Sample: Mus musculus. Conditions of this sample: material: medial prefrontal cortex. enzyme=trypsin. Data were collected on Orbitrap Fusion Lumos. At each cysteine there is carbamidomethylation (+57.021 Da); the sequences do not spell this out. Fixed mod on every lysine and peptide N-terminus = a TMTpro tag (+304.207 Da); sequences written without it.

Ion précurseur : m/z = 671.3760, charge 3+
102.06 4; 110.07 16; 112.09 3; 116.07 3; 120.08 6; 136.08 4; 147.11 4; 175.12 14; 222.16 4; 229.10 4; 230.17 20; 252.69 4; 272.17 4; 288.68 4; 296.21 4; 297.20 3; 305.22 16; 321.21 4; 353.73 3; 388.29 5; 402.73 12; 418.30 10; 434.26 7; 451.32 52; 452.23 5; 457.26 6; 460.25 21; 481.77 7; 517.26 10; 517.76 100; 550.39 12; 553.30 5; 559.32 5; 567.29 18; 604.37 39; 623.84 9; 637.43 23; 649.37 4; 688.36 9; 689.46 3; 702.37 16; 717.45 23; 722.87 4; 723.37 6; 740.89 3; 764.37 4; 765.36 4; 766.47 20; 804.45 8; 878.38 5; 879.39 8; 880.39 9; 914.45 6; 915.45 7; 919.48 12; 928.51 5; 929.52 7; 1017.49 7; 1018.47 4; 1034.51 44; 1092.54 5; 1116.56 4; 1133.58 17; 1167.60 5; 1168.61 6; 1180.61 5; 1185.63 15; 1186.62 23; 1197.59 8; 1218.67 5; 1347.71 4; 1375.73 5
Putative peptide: RDLDDDVIESVK - 0.90
Mods: only the fixed ones | Elemental formula: C74[13C]14H148N18[15N]4O30 | Calculated monoisotopic mass: 2011.1083 Da | Backbone bonds with an ion: 9 of 11 | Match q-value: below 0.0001 | Source protein: Sodium-dependent neutral amino acid transporter B(0)AT2 (Slc6a15, Q8BG16)
Fragment ions:
y1 451.32
y2 550.39
y3 637.43
y4 766.47
b2 2+ 288.68
b4 804.45
b4 2+ 402.73
b5 919.48
b5 2+ 460.25
b6 1034.51
b6 2+ 517.76
b7 1133.58
b7 2+ 567.29
b8 2+ 623.84
b9 1375.73
b9 2+ 688.36
b2-NH3 559.32
b6-NH3 1017.49
b7-NH3 1116.56
b10-H2O 2+ 722.87
b10-NH3 2+ 723.37
a9 1347.71
immonium E 102.06
immonium R-NH3 112.09
cleaved tag 305.22
Likely interfering peptide: IADLPPANPDHIGGYR, 3+, precursor 670.69. Ions: y1 175.12, y4 452.23, b3 604.37, b4 717.45, y8 914.45